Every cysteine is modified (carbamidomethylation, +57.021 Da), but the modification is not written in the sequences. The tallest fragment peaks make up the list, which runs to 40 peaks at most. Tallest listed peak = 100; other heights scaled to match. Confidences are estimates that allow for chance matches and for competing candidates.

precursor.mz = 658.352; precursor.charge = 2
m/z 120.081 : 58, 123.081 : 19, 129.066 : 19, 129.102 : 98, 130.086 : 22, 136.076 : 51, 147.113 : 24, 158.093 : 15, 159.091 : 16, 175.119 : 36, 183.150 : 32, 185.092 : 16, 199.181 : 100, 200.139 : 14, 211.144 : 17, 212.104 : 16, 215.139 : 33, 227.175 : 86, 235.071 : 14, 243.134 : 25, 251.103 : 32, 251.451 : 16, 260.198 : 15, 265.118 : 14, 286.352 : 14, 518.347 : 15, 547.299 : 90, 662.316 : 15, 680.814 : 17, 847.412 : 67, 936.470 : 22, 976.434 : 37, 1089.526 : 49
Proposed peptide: LILEGQDPFQR (firm, 99%)
Molecular formula: C59H94N16O18; Theoretical neutral mass: 1314.6932 Da; Matched intensity: 55%; Backbone bonds with an ion: 6 of 10; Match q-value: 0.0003; Source protein: Ubiquitin carboxyl-terminal hydrolase 38 (Usp38, Q8BW70); Residues: 48-58; Protein's organism: Mus musculus; Measured neutral mass: 1314.689 Da
What each peak is: F immonium 120.081 | y1-NH3 158.093 | y1 175.119 | a2 199.181 | internal LE-CO 215.139 | b2 227.175 | internal LE 243.134 | y4 547.299 | y5 662.316 | y7 847.412 | y8 976.434 | y9 1089.526

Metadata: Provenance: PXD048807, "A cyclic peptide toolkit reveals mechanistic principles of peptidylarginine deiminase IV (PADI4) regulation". Organism(s): Mus musculus. Recorded for this sample: strain: E14 mouse embryonic stem cells; material: cell lysate; genotype: stable expression of human PADI4; extract: cyclic peptide pull-down. The peptides result from digestion with trypsin. The peptide ions were fragmented by HCD; the mass spectrometer was Q Exactive.